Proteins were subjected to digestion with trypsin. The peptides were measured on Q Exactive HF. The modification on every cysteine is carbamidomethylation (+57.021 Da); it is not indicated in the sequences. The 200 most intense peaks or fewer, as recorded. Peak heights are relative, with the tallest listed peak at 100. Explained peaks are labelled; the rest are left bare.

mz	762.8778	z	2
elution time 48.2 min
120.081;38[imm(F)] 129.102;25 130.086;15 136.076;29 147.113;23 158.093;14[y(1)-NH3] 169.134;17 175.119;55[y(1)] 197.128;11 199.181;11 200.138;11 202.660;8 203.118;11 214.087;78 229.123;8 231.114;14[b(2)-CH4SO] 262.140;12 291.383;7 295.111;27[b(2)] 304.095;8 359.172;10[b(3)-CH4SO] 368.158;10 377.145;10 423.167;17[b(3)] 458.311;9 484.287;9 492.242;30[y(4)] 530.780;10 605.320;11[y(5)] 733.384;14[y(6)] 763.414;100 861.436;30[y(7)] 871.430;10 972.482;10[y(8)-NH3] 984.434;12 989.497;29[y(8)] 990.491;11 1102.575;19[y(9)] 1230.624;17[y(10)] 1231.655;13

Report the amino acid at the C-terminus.
Arginine, i.e. R.

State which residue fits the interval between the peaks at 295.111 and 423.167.
The residue matching the gap of 128.056 is glutamine (Q), residue mass 128.059.

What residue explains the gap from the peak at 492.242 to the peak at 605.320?
The peaks are 113.078 apart, matching leucine or isoleucine (L/I) with residue mass 113.084.

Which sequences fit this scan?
{"FM(+15.99)QLQQQISTER": "confident"}

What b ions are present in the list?
b2 and b3.

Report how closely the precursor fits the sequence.
Calculation gives m/z 762.8774, hence an error of +0.5 ppm.

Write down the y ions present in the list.
y1, y4, y5, y6, y7, y8, y9 and y10.

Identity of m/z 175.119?
m/z 175.119 = y(1); the last residue (R), charge 1+.